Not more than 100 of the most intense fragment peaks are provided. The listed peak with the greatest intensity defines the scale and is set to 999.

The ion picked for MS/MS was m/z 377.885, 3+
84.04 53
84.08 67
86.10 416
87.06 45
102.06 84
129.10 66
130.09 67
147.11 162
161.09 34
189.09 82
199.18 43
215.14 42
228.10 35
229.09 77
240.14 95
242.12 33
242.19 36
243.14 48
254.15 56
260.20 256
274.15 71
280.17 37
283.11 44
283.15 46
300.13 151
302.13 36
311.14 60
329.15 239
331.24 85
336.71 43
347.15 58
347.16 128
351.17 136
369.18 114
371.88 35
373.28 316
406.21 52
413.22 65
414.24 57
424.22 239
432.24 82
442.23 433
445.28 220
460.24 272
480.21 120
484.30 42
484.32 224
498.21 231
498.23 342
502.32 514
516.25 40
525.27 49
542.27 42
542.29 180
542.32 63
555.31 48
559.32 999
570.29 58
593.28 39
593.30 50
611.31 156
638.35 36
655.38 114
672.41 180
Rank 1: GLEC(cam)LVSILK
Posterior probability: 0.98
Modified residues: carbamidomethylation on C4
Bond coverage: 5 of 9
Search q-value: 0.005
Neutral mass: 1130.633 Da
Residues whose order the peaks leave open: G1-E3, C4-L5, V6-S7
Ion assignments: 147.11 -> y1, 260.20 -> y2, 373.28 -> y3, 559.32 -> y5, 280.17 -> y5^2+, 300.13 -> b3, 129.10 -> y1-H2O, 242.19 -> y2-H2O, 484.32 -> b9-H2O^2+, 432.24 -> a4, 442.23 -> b4-H2O or y4-H2O, 460.24 -> y4 or b4, 672.41 -> y6 or b6, 86.10 -> imm L/I

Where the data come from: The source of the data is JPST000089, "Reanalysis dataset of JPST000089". Taxon: Homo sapiens. Peptides were identified with three search engines combined by a search-engine-independent score at 1% false discovery rate. Runs appear to be repeated analyses of one cell line without experimental groups. Sample conditions: strain: TIG-120; material: dermal fibroblast cells. For digestion, trypsin was used. Mass spectrometer used: TripleTOF 5600. Fragment tolerance: 0.5 m/z.